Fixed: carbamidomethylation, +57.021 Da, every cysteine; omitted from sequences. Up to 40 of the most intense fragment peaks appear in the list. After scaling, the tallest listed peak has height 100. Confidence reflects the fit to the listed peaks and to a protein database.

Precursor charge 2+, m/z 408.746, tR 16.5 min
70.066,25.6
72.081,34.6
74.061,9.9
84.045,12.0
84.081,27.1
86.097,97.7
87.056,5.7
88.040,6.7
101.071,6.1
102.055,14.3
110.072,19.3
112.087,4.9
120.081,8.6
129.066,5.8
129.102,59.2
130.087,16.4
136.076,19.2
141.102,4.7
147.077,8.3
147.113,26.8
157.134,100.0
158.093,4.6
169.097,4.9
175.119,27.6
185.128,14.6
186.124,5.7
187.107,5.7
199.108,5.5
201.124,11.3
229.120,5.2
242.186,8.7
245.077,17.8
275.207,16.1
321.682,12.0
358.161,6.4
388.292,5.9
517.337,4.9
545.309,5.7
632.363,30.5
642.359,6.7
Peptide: AIDEIKK
Certainty: 0.90
Not ruled out: none
Mods: none
Chemical formula: C36H65N9O12
Ion assignments: Imm-E-18 = 84.05; Imm-K-17 = 84.08; Imm-L/I = 86.10; Imm-D = 88.04; Imm-E = 102.06; y1-18 = 129.10; y1-17 = 130.09; y1 = 147.11; a2 = 157.13; b2 = 185.13; ID-28 internal = 201.12; ID internal = 229.12; IK internal = 242.19; DE internal = 245.08; y2 = 275.21; IDE internal = 358.16; y3 = 388.29; y4 = 517.34; y5 = 632.36

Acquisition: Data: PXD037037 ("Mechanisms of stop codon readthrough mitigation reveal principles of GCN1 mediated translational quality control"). Organisms in this study: Caenorhabditis elegans and Homo sapiens. The proteins were cleaved with trypsin. MS2 spectra: HCD, acquired on Q Exactive HF.